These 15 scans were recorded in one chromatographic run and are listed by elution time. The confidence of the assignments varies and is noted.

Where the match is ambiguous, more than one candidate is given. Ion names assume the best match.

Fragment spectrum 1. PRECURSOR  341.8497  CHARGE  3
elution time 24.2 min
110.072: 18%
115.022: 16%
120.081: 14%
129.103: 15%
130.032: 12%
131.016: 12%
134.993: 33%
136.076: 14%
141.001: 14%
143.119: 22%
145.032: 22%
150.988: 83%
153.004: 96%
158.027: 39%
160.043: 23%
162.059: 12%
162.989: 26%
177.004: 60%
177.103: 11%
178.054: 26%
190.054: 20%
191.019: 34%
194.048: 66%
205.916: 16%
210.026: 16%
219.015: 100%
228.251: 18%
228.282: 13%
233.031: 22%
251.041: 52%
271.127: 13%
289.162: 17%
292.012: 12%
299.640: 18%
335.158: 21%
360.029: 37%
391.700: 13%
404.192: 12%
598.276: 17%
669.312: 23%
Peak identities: 289.16 = y2 | 404.19 = y3 | 271.13 = y4²⁺ | 598.28 = y5 | 299.64 = y5²⁺ | 669.31 = y6 | 335.16 = y6²⁺ | 391.70 = y7²⁺ | 110.07 = Imm-H
Peptide: AGILAGHDNR (90%)
Bonds covered: 6 of 9; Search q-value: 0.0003

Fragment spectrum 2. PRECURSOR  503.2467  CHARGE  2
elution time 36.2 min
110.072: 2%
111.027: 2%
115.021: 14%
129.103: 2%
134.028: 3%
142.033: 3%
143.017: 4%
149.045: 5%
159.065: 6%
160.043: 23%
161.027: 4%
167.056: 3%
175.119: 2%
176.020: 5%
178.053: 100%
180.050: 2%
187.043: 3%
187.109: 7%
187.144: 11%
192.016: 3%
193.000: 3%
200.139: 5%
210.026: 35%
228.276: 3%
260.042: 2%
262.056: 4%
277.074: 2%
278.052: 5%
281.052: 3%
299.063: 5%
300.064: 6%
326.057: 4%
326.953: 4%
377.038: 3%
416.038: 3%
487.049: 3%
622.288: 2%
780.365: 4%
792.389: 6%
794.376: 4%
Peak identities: 175.12 = y1 | 187.11 = a2
Peptide: DVGLSEETR (60%)

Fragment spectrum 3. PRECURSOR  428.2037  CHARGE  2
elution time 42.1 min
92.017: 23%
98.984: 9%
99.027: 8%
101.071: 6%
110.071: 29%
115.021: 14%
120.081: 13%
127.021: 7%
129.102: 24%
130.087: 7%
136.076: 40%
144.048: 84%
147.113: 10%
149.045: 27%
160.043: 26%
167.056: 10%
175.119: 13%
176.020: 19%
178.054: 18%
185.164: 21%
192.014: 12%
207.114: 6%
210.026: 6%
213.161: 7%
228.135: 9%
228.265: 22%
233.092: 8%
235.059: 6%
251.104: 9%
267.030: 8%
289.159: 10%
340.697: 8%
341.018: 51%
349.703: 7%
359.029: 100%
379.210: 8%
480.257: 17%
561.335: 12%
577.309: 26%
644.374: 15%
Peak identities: 175.12 = y1 | 379.21 = y3 | 480.26 = y4 | 577.31 = y5 | 289.16 = y5²⁺ | 251.10 = a2 | 120.08 = Imm-F | 136.08 = Imm-Y
Peptide: YDPTGFR (95%)
Bonds covered: 4 of 6; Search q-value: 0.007

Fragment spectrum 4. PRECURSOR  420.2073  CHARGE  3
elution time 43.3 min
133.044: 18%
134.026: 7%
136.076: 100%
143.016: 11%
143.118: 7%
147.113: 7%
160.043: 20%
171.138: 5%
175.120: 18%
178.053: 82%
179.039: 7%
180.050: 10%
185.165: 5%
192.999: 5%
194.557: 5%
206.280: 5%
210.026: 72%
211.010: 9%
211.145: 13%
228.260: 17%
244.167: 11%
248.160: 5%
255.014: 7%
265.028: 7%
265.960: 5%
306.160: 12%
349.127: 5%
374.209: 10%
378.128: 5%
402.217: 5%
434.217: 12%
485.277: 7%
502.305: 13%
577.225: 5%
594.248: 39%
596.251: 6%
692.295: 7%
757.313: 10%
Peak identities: 175.12 = y1 | 306.16 = y2 | 434.22 = y3 | 594.25 = y4 | 757.31 = y5 | 502.31 = b4 | 577.23 = y4-NH3 | 485.28 = b4-NH3 | 374.21 = YPL internal | 133.04 = Imm-C(cam) | 136.08 = Imm-Y
Peptide: KYPLYC[Carbamidomethyl]QMR (99%)
Bonds covered: 5 of 8; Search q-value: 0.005

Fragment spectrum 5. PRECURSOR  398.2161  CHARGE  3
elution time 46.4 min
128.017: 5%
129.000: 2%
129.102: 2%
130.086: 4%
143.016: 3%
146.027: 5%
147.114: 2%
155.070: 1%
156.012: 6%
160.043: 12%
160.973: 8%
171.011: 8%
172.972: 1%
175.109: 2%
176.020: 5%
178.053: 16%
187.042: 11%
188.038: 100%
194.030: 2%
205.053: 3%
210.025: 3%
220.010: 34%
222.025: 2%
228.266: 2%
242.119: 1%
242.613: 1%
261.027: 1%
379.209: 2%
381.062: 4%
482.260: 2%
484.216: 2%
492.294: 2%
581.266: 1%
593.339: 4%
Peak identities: 147.11 = y1 | 482.26 = y4 | 129.10 = y1-H2O | 130.09 = y1-NH3 | 484.22 = b4-NH3 | 242.12 = b4-H2O²⁺ | 242.61 = b4-NH3²⁺ | 581.27 = b5-NH3
Peptide: QTRDPLTSFK (60%)

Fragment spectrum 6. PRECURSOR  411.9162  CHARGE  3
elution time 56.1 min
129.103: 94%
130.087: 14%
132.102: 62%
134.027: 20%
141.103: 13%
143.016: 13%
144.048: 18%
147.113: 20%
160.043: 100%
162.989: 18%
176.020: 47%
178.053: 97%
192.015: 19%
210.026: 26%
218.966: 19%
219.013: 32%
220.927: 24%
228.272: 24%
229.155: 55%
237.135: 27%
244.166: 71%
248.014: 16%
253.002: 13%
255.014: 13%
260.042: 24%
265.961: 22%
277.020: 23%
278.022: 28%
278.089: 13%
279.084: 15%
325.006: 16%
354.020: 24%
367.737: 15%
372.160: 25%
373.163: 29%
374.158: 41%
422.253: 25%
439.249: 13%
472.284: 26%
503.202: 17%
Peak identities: 147.11 = y1 | 244.17 = y2 | 422.25 = b4 | 439.25 = b8²⁺ | 129.10 = y1-H2O | 130.09 = y1-NH3
Peptide: GKVHLNIDLPK (90%)
Bonds covered: 4 of 10; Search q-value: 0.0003

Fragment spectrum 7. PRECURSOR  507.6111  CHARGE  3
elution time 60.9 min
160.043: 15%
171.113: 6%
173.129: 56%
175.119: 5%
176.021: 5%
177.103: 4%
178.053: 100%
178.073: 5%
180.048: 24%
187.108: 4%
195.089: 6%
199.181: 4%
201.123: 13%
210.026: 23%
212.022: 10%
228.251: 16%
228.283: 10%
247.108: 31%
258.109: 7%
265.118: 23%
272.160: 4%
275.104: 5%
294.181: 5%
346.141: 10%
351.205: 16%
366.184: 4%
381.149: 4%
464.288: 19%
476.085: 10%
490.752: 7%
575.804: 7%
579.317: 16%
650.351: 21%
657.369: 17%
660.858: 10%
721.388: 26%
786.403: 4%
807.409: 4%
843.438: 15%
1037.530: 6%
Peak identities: 175.12 = y1 | 657.37 = y7 | 786.40 = y8 | 843.44 = y9 | 490.75 = y10²⁺ | 1037.53 = y11 | 575.80 = y12²⁺ | 660.86 = y14²⁺ | 201.12 = b2 | 272.16 = b3 | 173.13 = a2
Peptide: SIAVLGHGEPGASLGR (99%)
Bonds covered: 9 of 15; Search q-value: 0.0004

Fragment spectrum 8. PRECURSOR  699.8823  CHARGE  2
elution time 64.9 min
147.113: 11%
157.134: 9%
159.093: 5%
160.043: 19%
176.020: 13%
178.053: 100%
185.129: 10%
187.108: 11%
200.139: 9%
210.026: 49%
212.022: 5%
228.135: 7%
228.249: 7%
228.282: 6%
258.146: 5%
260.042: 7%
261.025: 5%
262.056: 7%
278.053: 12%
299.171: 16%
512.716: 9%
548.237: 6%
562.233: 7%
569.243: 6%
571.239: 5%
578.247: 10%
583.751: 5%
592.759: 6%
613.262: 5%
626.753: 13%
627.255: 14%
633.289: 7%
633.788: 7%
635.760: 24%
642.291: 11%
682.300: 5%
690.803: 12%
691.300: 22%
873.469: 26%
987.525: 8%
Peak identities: 147.11 = y1 | 873.47 = y8 | 185.13 = b2 | 299.17 = b3 | 258.15 = y2-H2O | 157.13 = a2
Peptide: ALNLNPTNATIEK (90%)
Bonds covered: 4 of 12; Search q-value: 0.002

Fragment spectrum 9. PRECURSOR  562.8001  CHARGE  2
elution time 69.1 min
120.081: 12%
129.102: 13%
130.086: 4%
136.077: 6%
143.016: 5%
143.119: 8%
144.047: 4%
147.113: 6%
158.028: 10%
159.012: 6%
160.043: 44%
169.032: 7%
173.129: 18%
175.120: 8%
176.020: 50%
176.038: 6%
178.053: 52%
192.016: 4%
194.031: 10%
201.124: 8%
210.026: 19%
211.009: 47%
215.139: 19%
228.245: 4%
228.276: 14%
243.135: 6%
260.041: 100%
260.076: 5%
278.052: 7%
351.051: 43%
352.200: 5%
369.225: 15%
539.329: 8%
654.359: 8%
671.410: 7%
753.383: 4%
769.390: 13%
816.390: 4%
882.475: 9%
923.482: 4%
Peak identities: 175.12 = y1 | 369.23 = y3 | 539.33 = y5 | 654.36 = y6 | 769.39 = y7 | 882.48 = y8 | 243.14 = b2 | 352.20 = y3-NH3 | 215.14 = a2
Peptide: ELLDDGLPPR (90%)
Bonds covered: 6 of 9; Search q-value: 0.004

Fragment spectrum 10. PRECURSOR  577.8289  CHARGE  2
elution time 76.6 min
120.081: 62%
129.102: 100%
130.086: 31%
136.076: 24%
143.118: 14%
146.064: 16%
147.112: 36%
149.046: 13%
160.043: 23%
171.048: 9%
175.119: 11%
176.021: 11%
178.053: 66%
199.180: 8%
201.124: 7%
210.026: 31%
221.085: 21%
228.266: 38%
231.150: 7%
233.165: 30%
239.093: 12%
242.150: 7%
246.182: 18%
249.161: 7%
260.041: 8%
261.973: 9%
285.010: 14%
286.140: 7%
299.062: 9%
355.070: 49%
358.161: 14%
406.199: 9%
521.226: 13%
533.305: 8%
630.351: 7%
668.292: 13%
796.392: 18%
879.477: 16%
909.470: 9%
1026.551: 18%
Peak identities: 147.11 = y1 | 246.18 = y2 | 879.48 = y7 | 1026.55 = y8 | 796.39 = b6 | 909.47 = b7 | 129.10 = y1-H2O | 130.09 = y1-NH3 | 358.16 = DIE internal | 406.20 = IEY internal | 521.23 = DIEY internal | 120.08 = Imm-F | 136.08 = Imm-Y
Peptide: KFDIEYIVK (99%)
Bonds covered: 5 of 8; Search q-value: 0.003

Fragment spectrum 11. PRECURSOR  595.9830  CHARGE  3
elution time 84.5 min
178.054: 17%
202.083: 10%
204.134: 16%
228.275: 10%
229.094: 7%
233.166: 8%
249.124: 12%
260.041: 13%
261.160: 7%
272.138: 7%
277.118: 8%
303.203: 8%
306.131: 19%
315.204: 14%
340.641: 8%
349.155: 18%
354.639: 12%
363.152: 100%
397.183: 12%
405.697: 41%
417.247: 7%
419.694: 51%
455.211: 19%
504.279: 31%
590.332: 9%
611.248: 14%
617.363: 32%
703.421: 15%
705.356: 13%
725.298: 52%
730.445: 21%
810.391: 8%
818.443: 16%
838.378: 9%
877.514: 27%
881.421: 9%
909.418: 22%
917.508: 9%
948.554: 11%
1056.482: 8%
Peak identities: 204.13 = y2 | 303.20 = y3 | 417.25 = y4 | 504.28 = y5 | 617.36 = y6 | 730.45 = y7 | 877.51 = y8 | 948.55 = y9 | 272.14 = b2 | 611.25 = b5 | 306.13 = b5²⁺ | 725.30 = b6 | 363.15 = b6²⁺ | 838.38 = b7 | 419.69 = b7²⁺ | 909.42 = b8 | 455.21 = b8²⁺ | 1056.48 = b9 | 354.64 = b6-NH3²⁺ | 810.39 = a7 | 881.42 = a8 | 202.08 = SN internal | 233.17 = FL-CO internal | 261.16 = FL internal
Peptide: RDHSDNLAFLLSNVGK (99%)
Bonds covered: 11 of 15; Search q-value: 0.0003

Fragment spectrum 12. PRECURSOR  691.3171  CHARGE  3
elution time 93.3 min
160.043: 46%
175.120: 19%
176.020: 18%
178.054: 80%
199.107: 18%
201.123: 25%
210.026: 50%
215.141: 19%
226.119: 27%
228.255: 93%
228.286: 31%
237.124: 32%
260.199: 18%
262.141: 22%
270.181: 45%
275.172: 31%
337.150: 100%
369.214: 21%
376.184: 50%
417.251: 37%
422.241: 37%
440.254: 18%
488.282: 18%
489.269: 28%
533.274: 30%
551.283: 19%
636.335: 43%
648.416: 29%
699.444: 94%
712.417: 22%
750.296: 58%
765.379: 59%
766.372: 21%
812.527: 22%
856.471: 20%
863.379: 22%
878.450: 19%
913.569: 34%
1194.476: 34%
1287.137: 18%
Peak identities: 262.14 = y2 | 376.18 = y3 | 489.27 = y4 | 636.34 = y5 | 765.38 = y6 | 750.30 = b6 | 863.38 = b7 | 1194.48 = b10
Peptide: KFDDEDITDDIEFLNDK (99%)
Bonds covered: 8 of 16; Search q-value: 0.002

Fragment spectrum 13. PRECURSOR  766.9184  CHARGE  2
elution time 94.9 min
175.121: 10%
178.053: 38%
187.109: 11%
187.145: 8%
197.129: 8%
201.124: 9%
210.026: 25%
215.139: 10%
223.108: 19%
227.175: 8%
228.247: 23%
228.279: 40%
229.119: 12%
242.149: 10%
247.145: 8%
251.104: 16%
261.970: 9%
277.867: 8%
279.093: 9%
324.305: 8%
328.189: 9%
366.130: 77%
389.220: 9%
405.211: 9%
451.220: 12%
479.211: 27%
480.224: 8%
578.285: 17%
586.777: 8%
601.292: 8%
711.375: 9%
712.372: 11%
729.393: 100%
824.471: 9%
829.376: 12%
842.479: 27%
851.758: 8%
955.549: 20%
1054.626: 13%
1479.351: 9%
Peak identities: 405.21 = y4 | 729.39 = y8 | 842.48 = y9 | 955.55 = y10 | 1054.63 = y11 | 251.10 = b2 | 366.13 = b3 | 479.21 = b4 | 578.29 = b5 | 711.38 = y8-H2O | 712.37 = y8-NH3 | 824.47 = y9-H2O | 223.11 = a2 | 451.22 = a4 | 201.12 = DI-CO internal | 227.18 = IL internal | 229.12 = DI internal | 328.19 = DIV internal
Peptide: SYDIVILPGGLNGSK (99%)
Bonds covered: 7 of 14; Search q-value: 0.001

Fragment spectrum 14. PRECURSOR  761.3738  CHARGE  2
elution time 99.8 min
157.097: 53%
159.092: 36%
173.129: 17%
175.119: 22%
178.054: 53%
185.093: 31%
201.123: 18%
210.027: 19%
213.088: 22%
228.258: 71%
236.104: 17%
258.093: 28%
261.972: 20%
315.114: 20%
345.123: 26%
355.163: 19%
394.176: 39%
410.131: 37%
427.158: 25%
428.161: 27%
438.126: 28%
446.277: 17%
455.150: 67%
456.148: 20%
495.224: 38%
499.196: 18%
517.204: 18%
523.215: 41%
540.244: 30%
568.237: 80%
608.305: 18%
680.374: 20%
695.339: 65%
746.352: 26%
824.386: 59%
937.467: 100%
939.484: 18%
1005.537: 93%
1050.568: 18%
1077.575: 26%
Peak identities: 446.28 = y3 | 680.37 = y5 | 1005.54 = y8 | 185.09 = b2 | 345.12 = b3 | 517.20 = b5 | 428.16 = b4-H2O | 499.20 = b5-H2O | 157.10 = a2 | 746.35 = PDISFW internal | 159.09 = Imm-W
Peptide: SPC[Carbamidomethyl]TAPDISFWIK (90%)
Bonds covered: 5 of 12; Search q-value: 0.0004

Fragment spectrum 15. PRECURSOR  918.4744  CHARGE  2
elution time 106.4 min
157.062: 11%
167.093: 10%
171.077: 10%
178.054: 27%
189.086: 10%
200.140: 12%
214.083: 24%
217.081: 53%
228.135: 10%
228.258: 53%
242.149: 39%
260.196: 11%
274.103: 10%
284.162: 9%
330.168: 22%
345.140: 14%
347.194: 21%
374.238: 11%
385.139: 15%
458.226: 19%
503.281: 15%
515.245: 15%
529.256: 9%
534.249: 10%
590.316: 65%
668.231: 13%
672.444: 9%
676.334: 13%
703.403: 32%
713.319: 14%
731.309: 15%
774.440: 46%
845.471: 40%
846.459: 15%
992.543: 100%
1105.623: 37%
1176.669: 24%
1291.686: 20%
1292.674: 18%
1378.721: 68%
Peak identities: 374.24 = y3 | 503.28 = y4 | 590.32 = y5 | 703.40 = y6 | 774.44 = y7 | 845.47 = y8 | 992.54 = y9 | 1105.62 = y10 | 1176.67 = y11 | 1291.69 = y12 | 1378.72 = y13 | 217.08 = b2 | 330.17 = b3 | 458.23 = b4 | 731.31 = b7 | 713.32 = b7-H2O | 189.09 = a2 | 200.14 = QV-CO internal | 228.14 = QV internal | 242.15 = LQ internal | 274.10 = SDA internal | 345.14 = SEQ internal
Peptide: TDLQSDAIFAAISEQVK (99%)
Bonds covered: 13 of 16; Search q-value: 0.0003

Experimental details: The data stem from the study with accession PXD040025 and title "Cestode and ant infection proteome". Species: Temnothorax nylanderi. The proteins underwent trypsin digestion. Instrument = Q Exactive HF; fragmentation = HCD.